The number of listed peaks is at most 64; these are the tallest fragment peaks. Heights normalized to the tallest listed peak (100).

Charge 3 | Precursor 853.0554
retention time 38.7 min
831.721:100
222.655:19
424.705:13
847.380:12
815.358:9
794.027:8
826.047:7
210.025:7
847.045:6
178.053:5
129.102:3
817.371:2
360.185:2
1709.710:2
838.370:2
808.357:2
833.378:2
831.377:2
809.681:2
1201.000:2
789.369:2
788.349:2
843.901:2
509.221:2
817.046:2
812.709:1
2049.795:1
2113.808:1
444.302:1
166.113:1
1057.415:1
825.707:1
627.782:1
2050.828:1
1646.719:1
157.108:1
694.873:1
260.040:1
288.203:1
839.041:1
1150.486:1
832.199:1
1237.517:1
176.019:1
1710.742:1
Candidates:
- RTTSSANNPNLM[+15.9949]YQDEC[+57.0215]DRRL - high, 90%
Modified residues: oxidation on M12 and carbamidomethylation on C17 | Elemental formula: C101H165N35O39S2 | Calculated mass: 2556.1445 Da | From protein: Probable ATP-dependent RNA helicase DDX17 (DDX17, Q92841) | Residues: 568-588 | Species: Homo sapiens | Neutral mass: 2556.144 Da | Residues the ladder does not order: R1-T2, T3-M12, Y13-D15, C17-D18, R20-L21
Ions assigned: 288.203 (y2) | 444.302 (y3) | 222.655 (y3²⁺) | 360.185 (y5²⁺) | 424.705 (y6²⁺) | 627.782 (y9²⁺) | 1150.486 (y19²⁺) | 1057.415 (b18²⁺) | 831.377 (y6-NH3) | 1237.517 (y9-NH3) | 815.358 (b8-NH3) | 831.721 (p-CH4SO³⁺) | 847.045 (p-H2O³⁺) | 847.380 (p-NH3³⁺)

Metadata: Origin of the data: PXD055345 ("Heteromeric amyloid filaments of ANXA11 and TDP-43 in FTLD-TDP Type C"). Biological source: Homo sapiens. The sample: material: prefrontal cortex, sarkosyl-insoluble filament extract; clinical group: FTLD-TDP type C; extract: sarkosyl-insoluble, chymotrypsin digest; fraction: 2. The enzyme used for digestion was chymotrypsin. The mass spectrometer used was Q Exactive Plus, with HCD as the fragmentation method.